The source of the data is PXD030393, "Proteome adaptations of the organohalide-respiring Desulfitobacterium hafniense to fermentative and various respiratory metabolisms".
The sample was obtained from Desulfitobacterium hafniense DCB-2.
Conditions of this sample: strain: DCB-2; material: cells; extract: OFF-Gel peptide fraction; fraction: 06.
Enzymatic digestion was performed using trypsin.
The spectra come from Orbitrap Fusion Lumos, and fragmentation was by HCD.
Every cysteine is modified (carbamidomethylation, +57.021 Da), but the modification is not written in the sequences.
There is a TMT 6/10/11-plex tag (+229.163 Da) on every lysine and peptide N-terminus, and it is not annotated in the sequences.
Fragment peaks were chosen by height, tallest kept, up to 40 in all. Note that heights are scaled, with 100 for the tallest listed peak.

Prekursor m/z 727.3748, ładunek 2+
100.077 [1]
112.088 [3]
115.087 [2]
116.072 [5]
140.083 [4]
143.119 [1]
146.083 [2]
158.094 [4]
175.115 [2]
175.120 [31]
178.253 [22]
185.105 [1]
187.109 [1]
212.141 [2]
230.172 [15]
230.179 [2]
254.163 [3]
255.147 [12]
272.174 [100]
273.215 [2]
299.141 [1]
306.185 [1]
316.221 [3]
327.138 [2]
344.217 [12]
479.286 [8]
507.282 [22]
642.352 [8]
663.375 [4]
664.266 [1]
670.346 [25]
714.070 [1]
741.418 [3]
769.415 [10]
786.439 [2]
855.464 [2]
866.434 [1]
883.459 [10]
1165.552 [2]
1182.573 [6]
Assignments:
y1: 175.12
y2: 272.17
b1: 344.22
b2: 507.28
b3: 670.35
b4: 769.42
b5: 883.46
b8: 1182.57
y1-17: 158.09
y2-18: 254.16
y2-17: 255.15
b5-17: 866.43
b8-17: 1165.55
a1: 316.22
a2: 479.29
a3: 642.35
a4: 741.42
a5: 855.46
internal-YY-28: 299.14
internal-YY: 327.14
immonium R-17: 112.09
cleaved tag: 230.17
What it could be:
#1 NYYVNPSDPR | almost certain
Modified residues: only the fixed ones
Elemental formula: C62[13C]4H97N16[15N]O20
Monoisotopic mass: 1452.7200 Da
Precursor error: +10.3 ppm
Matched intensity: 83%
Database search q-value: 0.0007
Measured neutral mass: 1452.735 Da
Cleavage: one end was not made by the enzyme